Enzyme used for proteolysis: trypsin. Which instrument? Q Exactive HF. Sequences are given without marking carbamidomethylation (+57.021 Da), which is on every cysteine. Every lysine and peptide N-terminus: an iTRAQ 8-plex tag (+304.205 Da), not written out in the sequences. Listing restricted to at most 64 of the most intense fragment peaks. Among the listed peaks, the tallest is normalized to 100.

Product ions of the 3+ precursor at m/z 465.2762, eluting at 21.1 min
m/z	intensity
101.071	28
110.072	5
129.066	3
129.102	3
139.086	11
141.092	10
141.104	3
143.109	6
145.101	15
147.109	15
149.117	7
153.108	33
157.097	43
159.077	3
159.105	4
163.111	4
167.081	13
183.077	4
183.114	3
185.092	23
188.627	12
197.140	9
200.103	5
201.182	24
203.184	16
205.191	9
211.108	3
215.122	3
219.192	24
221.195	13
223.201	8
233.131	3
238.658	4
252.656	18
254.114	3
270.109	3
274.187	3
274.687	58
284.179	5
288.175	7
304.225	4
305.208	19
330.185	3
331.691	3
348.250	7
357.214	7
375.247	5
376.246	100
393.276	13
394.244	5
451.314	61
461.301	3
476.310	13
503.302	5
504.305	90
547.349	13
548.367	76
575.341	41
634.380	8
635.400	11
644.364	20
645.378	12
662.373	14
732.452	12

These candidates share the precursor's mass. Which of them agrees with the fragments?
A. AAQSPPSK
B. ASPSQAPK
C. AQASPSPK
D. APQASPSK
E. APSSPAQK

C; AQASPSPK. Matched b and y fragment ions: 6 for A, 4 for B, 9 for C, 3 for D and 2 for E.

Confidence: 99%
Peaks accounted for: y1 at 451.314; y2 at 548.367; y2++ at 274.687; y3 at 635.400; y4 at 732.452; b1 at 376.246; b2 at 504.305; b3 at 575.341; b4 at 662.373; b4-H2O at 644.364; a1 at 348.250; a2 at 476.310; a3 at 547.349; a4 at 634.380; int(SP-CO) at 157.097; int(AS) at 159.077; int(SP-H2O) at 167.081; int(SP) at 185.092; int(QA) at 200.103; imm(Q) at 101.071; cleaved tag at 305.208